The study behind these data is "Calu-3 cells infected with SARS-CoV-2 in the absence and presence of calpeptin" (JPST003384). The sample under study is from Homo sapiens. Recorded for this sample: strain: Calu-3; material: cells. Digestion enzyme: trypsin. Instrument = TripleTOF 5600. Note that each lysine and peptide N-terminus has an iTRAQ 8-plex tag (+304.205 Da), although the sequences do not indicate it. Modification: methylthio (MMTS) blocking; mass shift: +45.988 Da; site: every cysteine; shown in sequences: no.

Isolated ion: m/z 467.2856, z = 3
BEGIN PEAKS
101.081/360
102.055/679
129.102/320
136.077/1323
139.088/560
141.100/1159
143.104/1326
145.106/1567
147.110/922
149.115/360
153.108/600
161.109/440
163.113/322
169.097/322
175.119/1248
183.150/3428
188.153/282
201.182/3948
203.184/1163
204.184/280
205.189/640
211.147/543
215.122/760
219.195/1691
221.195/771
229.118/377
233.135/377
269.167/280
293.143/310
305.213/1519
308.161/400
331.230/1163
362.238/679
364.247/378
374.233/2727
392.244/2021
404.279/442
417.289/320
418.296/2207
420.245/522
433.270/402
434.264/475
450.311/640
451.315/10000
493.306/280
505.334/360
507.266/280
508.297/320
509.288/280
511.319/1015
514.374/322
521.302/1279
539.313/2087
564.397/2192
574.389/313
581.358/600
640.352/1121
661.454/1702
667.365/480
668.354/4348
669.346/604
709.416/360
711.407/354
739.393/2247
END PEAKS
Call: SFEAPIK
Probability correct: 98%
Other possibilities: none in contention
PTMs: only the fixed ones
Molecular formula: C51[13C]14H106N14[15N]2O17
Theoretical neutral mass: 1398.8332 Da
Cleavages seen: 6 of 6
From protein: Signal peptide peptidase (HM13, Q8TCT9)
Residues: 235-241
Protein's organism: Homo sapiens
Order not shown by the fragments: none
Annotated peaks: y1+ 451.315 | b3+ 668.354 | b4+ 739.393 | y2+ 564.397 | b2+ 539.313 | b1+ 392.244 | y3+ 661.454 | cleaved tag 305.213 | b2-H2O+ 521.302 | y3++ 331.230 | int AP-CO 141.100 | a3+ 640.352 | a2+ 511.319 | imm. E 102.055 | a1+ 364.247 | int AP 169.097